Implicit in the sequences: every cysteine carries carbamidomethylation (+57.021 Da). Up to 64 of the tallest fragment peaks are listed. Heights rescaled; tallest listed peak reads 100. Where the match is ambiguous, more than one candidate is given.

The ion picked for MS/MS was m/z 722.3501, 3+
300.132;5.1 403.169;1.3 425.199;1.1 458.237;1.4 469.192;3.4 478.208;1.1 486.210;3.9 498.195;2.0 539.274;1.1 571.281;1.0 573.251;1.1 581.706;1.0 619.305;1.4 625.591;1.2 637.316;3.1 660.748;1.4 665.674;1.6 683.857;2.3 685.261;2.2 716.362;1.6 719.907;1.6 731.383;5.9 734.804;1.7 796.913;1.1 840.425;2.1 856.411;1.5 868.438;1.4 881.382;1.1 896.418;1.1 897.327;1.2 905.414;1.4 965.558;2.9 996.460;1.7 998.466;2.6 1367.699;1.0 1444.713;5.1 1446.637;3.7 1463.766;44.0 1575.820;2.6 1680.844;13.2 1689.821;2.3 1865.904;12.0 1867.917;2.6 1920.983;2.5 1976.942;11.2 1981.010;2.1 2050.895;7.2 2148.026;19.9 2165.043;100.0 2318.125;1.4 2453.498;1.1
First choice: NGQWSEPPKCLHPCVISR (0.90)
Modifications: only the fixed ones
Theoretical neutral mass: 2164.0306 Da
Error: -1.0 ppm
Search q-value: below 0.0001
Neutral mass: 2164.028 Da
Fragment assignments: 731.383 y6, 868.438 y7, 571.281 y9(2+), 683.857 y11(2+), 1463.766 y12, 796.913 y13(2+), 840.425 y14(2+), 1865.904 y15, 300.132 b3, 486.210 b4, 573.251 b5, 1976.942 y16-NH3, 469.192 b4-NH3, 685.261 b6-NH3, 2165.043 parent, 539.274 int. KCLH

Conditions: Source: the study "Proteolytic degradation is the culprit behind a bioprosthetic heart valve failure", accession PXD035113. Sample source (organism): Homo sapiens. The digesting enzyme was trypsin. Instrument for these spectra: maXis.